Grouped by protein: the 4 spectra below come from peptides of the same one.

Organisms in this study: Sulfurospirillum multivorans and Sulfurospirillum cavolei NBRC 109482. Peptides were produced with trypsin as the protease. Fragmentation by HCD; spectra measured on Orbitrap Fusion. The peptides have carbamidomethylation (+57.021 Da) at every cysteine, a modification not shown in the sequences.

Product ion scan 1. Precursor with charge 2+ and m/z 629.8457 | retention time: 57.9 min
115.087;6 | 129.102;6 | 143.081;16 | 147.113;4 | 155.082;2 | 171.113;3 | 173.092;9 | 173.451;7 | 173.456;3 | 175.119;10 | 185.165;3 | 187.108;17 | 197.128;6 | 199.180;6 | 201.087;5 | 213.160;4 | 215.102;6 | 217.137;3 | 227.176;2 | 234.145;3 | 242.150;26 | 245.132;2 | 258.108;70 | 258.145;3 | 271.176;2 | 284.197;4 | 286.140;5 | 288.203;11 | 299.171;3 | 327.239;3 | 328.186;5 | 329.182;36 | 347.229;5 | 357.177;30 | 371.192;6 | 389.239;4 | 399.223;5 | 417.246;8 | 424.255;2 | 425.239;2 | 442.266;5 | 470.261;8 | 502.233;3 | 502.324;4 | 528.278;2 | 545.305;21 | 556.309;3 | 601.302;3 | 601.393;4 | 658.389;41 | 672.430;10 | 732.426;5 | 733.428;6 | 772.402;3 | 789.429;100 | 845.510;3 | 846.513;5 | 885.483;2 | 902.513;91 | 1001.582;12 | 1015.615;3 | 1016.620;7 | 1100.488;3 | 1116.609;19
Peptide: AADVIMLQELR, probability 99%
What each peak is:
- 789.43: y6
- 902.51: y7
- 258.11: b3
- 658.39: y5
- 329.18: a4
- 357.18: b4
- 545.31: y4
- 1116.61: y9
- 187.11: int DV-CO
- 143.08: b2
- 1001.58: y8
- 288.20: y2
- 175.12: y1
- 417.25: y3
- 470.26: b5
- 215.10: int DV
- 115.09: a2
- 371.19: int LQE
- 328.19: int DVI
- 442.27: a5
- 286.14: int ADV
- 399.22: int ADVI
- 213.16: int VI
- 217.14: int IM-CO
- 185.17: int VI-CO
- 601.30: b6
- 772.40: y6-NH3
- 502.23: int MLQE
- 271.18: y2-NH3
- 528.28: y4-NH3
- 245.13: int IM
- 885.48: y7-NH3
Further peaks fit a co-eluting peptide: GALIGINSAILSK [z=2] - y1 147.11, y2 234.15, b3 242.15, y3 347.23, y7 732.43, y8 845.51, y10 1015.62

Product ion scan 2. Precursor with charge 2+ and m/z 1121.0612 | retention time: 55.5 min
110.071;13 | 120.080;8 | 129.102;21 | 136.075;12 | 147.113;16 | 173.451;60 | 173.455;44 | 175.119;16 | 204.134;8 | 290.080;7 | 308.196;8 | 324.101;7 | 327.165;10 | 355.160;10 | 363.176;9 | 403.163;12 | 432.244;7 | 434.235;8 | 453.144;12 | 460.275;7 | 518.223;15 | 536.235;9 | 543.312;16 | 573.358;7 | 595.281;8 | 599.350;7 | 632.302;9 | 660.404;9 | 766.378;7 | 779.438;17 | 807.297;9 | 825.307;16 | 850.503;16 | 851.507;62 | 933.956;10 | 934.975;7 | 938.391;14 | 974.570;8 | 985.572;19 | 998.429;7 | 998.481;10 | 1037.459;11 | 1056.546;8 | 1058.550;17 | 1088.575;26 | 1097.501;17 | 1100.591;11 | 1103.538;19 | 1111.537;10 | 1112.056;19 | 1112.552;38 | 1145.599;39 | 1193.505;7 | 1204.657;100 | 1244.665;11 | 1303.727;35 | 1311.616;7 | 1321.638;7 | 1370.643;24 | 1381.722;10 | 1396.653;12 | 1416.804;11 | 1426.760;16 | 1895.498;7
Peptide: ESGVYCEIVPYNEKIEAIK, probability 99%
What each peak is:
- 1204.66: y10
- 1112.55: parent-NH3(2+)
- 1303.73: y11
- 129.10: y1-H2O
- 1112.06: parent-H2O(2+)
- 147.11: y1
- 825.31: b7
- 518.22: b5-H2O
- 938.39: b8
- 403.16: int CEI
- 453.14: int YCE
- 136.08: imm. Y
- 1416.80: y12
- 1037.46: b9
- 355.16: b4-H2O
- 632.30: int PYNEK
- 807.30: b7-H2O
- 536.24: b5
- 934.98: y15(2+)
- 573.36: y5
- 460.28: y4

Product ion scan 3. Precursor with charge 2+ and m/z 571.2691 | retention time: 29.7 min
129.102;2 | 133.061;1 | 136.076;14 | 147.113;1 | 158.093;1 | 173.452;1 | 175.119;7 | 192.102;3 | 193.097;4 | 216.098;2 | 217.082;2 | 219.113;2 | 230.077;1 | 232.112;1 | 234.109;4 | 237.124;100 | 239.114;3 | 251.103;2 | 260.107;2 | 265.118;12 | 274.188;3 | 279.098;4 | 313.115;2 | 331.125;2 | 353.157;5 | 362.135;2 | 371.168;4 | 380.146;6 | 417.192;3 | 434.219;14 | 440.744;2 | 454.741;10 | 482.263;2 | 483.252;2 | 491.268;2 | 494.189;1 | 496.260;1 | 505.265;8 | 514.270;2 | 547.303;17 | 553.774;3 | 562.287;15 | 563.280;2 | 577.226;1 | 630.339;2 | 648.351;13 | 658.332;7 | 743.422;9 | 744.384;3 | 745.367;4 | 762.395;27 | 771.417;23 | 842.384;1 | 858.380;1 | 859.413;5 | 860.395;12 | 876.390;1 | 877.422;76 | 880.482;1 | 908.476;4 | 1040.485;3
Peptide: TYDNTICVR, probability 99%
What each peak is:
- 237.12: a2
- 877.42: y7
- 762.40: y6
- 547.30: y4
- 434.22: y3
- 136.08: imm. Y
- 648.35: y5
- 265.12: b2
- 860.40: y7-NH3
- 175.12: y1
- 380.15: b3
- 859.41: y7-H2O
- 745.37: y6-NH3
- 279.10: int YD
- 1040.49: y8
- 417.19: y3-NH3
- 274.19: y2
- 744.38: y6-H2O
- 630.34: y5-H2O
- 260.11: int CV
- 331.13: int DNT
- 362.14: b3-H2O
- 251.10: int YD-CO
- 216.10: int NT
- 313.12: int DNT-H2O
- 230.08: int DN
- 232.11: int CV-CO
- 158.09: y1-NH3
- 494.19: b4
- 577.23: b5-H2O

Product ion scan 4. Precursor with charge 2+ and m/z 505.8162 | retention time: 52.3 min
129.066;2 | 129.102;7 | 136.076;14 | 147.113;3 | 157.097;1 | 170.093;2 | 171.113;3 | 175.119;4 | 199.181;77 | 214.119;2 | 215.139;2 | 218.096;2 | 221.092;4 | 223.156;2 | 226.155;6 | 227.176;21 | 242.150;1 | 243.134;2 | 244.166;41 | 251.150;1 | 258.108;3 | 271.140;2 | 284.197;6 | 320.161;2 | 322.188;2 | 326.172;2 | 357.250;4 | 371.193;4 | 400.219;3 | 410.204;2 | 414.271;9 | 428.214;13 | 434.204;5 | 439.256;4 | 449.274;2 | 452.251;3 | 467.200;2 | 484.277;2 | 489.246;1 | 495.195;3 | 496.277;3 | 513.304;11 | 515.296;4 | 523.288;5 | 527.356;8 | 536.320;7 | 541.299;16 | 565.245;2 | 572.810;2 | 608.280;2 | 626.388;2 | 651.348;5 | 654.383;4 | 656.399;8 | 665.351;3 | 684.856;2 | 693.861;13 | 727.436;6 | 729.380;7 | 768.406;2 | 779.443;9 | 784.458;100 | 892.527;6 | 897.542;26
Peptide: ILGAELGLPK, probability 99%
What each peak is:
- 784.46: y8
- 199.18: a2
- 244.17: y2
- 897.54: y9
- 227.18: b2
- 414.27: y4
- 656.40: y6
- 527.36: y5
- 129.10: y1-H2O
- 727.44: y7
- 226.16: y2-H2O
- 284.20: b3
- 371.19: int LGAE
- 357.25: y3
- 654.38: b7
- 147.11: y1
- 258.11: int GAE
- 171.11: int LG
- 626.39: a7
- 243.13: int EL
- 215.14: int EL-CO
- 449.27: y9(2+)
- 129.07: int GA
- 484.28: b5
- 242.15: int LGA

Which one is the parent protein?
GMP synthase [glutamine-hydrolyzing] (guaA, A0AA86AM51, Sulfurospirillum multivorans).

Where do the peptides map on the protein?
ESGVYCEIVPYNEKIEAIK (25-43), ILGAELGLPK (372-381), AADVIMLQELR (412-422), TYDNTICVR (451-459).

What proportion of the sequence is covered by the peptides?
Residue count: 49 covered of 511 total (10%).